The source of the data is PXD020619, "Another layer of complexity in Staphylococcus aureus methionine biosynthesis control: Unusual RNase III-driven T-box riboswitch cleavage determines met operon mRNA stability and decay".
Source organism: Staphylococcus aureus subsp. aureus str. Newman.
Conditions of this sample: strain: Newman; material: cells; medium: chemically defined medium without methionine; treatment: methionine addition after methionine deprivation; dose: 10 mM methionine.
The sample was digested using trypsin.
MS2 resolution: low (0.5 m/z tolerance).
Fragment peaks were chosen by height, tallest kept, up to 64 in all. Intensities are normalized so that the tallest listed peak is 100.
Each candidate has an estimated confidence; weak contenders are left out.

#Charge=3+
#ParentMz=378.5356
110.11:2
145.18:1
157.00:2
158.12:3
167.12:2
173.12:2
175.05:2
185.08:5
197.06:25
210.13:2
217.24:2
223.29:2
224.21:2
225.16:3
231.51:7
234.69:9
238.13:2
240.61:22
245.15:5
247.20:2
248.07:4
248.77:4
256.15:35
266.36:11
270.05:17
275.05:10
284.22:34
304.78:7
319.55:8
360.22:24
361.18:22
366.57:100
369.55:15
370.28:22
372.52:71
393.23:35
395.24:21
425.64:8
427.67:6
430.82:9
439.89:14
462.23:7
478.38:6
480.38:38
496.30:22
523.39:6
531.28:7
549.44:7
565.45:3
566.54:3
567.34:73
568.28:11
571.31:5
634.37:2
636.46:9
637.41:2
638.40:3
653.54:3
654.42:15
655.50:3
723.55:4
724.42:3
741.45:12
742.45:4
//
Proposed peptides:
1. IR[Label:13C(6)15N(4)]DTASSHAR[Label:13C(6)15N(4)] [98%]
Formula: C32[13C]12H76N10[15N]8O16; Monoisotopic mass: 1132.5852 Da; Matched intensity: 59%; Taxon: Staphylococcus aureus; Observed mass: 1132.585 Da
Fragment matches:
110.11 → immonium H
185.08 → y1
197.06 → y3(2+)
240.61 → y4(2+)
248.77 → b4(2+)
256.15 → y2
284.22 → y5(2+) or b5(2+)
370.28 → y7(2+)
372.52 → precursor-18(3+)
393.23 → y3
395.24 → b3
427.67 → y8(2+)
430.82 → b8-18(2+)
439.89 → b8(2+)
462.23 → y4-18
478.38 → b4-18
480.38 → y4
496.30 → b4
567.34 → y5 or b5
638.40 → y6
654.42 → b6
655.50 → b6 iso1
741.45 → b7
742.45 → b7 iso1